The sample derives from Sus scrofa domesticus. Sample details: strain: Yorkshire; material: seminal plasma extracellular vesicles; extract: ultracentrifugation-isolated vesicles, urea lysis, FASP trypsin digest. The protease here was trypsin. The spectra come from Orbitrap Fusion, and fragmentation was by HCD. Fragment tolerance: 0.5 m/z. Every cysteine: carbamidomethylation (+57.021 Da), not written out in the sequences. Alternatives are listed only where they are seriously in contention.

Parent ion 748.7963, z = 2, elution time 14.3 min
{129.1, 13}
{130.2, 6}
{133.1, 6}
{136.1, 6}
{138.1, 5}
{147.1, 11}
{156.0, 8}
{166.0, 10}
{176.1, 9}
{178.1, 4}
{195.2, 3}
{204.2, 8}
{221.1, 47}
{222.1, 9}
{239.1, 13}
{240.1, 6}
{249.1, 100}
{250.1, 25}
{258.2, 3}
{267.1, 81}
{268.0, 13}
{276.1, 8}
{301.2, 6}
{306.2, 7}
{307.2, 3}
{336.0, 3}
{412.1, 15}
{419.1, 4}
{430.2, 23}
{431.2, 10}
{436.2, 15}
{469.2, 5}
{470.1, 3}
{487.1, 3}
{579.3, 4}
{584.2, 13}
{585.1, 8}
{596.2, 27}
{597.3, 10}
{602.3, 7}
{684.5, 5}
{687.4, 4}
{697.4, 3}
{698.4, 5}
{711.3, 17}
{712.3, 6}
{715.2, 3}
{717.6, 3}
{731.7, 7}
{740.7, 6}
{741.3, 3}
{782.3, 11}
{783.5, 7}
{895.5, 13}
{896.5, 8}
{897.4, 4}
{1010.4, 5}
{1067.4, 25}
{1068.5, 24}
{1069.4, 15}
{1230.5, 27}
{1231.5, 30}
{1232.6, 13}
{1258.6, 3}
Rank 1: EHYGDLADCCEK (0.99)
Molecular formula: C60H89N17O24S2
Theoretical neutral mass: 1495.5708 Da
Precursor error: +4.9 ppm
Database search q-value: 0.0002
Precursor neutral mass: 1495.578 Da
Residues whose order the peaks leave open: none
Interpreted peaks:
{129.1, 13} y1-H2O
{130.2, 6} ?
{133.1, 6} ?
{136.1, 6} immonium Y
{138.1, 5} ?
{147.1, 11} y1
{156.0, 8} ?
{166.0, 10} ?
{176.1, 9} ?
{178.1, 4} ?
{195.2, 3} ?
{204.2, 8} ?
{221.1, 47} ?
{222.1, 9} ?
{239.1, 13} a2
{240.1, 6} ?
{249.1, 100} b2-H2O
{250.1, 25} ?
{258.2, 3} y2-H2O
{267.1, 81} b2
{268.0, 13} ?
{276.1, 8} y2
{301.2, 6} ?
{306.2, 7} ?
{307.2, 3} ?
{336.0, 3} ?
{412.1, 15} b3-H2O
{419.1, 4} y3-NH3
{430.2, 23} b3
{431.2, 10} ?
{436.2, 15} y3
{469.2, 5} b4-H2O
{470.1, 3} ?
{487.1, 3} b4
{579.3, 4} y4-NH3
{584.2, 13} b5-H2O
{585.1, 8} ?
{596.2, 27} y4
{597.3, 10} y4 isotope
{602.3, 7} b5
{684.5, 5} y11++
{687.4, 4} ?
{697.4, 3} b6-H2O
{698.4, 5} ?
{711.3, 17} y5
{712.3, 6} y5 isotope
{715.2, 3} b6
{717.6, 3} ?
{731.7, 7} ?
{740.7, 6} ?
{741.3, 3} ?
{782.3, 11} y6
{783.5, 7} y6 isotope
{895.5, 13} y7
{896.5, 8} y7 isotope
{897.4, 4} ?
{1010.4, 5} y8
{1067.4, 25} y9
{1068.5, 24} ?
{1069.4, 15} ?
{1230.5, 27} y10
{1231.5, 30} ?
{1232.6, 13} ?
{1258.6, 3} ?